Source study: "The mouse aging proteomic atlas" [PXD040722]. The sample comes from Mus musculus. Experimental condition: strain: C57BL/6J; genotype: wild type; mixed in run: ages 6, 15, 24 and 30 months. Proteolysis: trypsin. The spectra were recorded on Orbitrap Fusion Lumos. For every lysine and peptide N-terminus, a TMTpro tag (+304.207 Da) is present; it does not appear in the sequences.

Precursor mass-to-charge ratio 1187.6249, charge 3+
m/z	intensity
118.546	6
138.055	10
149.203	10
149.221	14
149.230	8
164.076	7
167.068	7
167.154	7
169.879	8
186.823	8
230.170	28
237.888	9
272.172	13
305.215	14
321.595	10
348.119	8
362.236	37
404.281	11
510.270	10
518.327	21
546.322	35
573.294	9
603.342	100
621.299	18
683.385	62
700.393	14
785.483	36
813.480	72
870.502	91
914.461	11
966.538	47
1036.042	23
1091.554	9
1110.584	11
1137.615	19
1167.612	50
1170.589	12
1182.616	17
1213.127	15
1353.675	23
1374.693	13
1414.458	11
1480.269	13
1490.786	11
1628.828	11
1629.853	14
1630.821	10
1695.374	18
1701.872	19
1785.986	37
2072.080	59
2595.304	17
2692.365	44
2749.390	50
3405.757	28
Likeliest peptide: unidentified